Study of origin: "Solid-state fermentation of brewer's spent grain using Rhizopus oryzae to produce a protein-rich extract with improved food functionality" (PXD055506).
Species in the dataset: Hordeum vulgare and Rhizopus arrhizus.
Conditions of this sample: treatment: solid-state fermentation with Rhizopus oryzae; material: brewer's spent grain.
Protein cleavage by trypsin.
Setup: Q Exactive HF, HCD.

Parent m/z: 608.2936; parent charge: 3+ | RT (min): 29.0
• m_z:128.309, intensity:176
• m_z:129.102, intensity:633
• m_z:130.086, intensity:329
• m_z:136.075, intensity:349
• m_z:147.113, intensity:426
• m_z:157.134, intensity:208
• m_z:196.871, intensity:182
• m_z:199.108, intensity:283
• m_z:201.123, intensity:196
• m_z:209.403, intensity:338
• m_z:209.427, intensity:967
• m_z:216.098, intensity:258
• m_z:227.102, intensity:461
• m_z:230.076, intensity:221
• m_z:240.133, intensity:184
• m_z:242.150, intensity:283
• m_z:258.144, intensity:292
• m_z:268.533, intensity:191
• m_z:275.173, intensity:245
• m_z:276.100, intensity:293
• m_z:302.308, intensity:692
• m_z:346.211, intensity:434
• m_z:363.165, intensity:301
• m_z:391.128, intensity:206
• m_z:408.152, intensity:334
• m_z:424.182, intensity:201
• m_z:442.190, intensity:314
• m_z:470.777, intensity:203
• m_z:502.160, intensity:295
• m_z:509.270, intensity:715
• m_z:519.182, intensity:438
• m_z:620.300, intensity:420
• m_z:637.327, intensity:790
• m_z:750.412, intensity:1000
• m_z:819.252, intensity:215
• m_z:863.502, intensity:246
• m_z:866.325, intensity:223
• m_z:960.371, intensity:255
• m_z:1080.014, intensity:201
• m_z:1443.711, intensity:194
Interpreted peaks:
750.41	y6
637.33	y5
509.27	y4
129.10	y1-18
227.10	PE internal
519.18	b5
346.21	y3
147.11	y1
620.30	y5-17
136.08	imm(Y)
130.09	y1-17
442.19	QPES internal
363.17	QYA internal
502.16	b5-17
276.10	M(ox)Q internal
258.14	y2-17
199.11	PE-28 internal
242.15	QI internal
216.10	a3
960.37	b9
863.50	y7
275.17	y2
391.13	b4
Likeliest peptide: GGEM(ox)QPESQIIQYAQK
Confidence: firm
Close rivals: none found
Modifications: oxidation on M4
Error: +1.2 ppm
Intensity explained: 65%
Backbone bonds with an ion: 9 of 15
Residues whose order the peaks leave open: G1-M4, P6-Q9